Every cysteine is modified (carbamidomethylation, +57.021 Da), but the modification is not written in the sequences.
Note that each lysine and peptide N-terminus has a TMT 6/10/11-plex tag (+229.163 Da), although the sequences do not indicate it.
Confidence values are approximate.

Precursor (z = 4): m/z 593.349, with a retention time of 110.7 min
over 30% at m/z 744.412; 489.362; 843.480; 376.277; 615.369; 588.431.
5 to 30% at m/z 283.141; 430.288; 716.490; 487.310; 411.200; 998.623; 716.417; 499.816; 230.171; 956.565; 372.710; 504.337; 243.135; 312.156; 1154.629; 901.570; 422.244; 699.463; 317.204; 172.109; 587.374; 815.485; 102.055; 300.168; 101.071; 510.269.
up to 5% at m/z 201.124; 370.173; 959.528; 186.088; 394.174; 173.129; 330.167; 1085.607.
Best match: SIGQEVLESLSPGQQVIK
Conf.: 99%
Molecular formula: C99[13C]8H182N24[15N]2O33; Calculated monoisotopic mass: 2369.3572 Da; Intensity explained: 93%; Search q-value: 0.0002; Protein: Signal recognition particle protein (ffh, B8FRL7); Protein positions: 59-76; Measured neutral mass: 2369.367 Da
Peaks accounted for: 101.071: imm. Q; 102.055: imm. E; 173.129: int(SL-CO); 186.088: int(GQ); 201.124: int(SL); 230.171: cleaved tag; 243.135: int(LE); 283.141: int(PGQ); 312.156: int(LES-H2O); 317.204: b1; 330.167: int(LES); 370.173: int(SPGQ); 376.277: y1; 411.200: int(PGQQ); 430.288: b2; 487.310: b3; 489.362: y2; 499.816: y7²⁺; 510.269: int(PGQQV); 587.374: a4; 588.431: y3; 615.369: b4; 699.463: y4-NH3; 716.417: a5; 716.490: y4; 744.412: b5; 815.485: a6; 843.480: b6; 901.570: y6; 956.565: b7; 998.623: y7; 1085.607: b8; 1154.629: b9-H2O

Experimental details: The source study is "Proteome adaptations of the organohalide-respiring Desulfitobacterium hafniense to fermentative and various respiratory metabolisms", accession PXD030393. Species sampled: Desulfitobacterium hafniense DCB-2. Desulfitobacterium hafniense strain DCB-2 was grown in six conditions (pyruvate fermentation and five respiratory combinations of electron donors: pyruvate, lactate, H2; and acceptors: fumarate, the organohalide 3-chloro-4-hydroxyphenylacetate) to identify proteins linked to each energy metabolism. Triplicate cultures (18 samples) were split over two TMT10plex sets with a pooled bridge channel, each set fractionated into 12 OFF-Gel fractions. Sample details: strain: DCB-2; material: cells; extract: OFF-Gel peptide fraction; fraction: 02. Digested with trypsin. Acquisition: HCD on Orbitrap Fusion Lumos.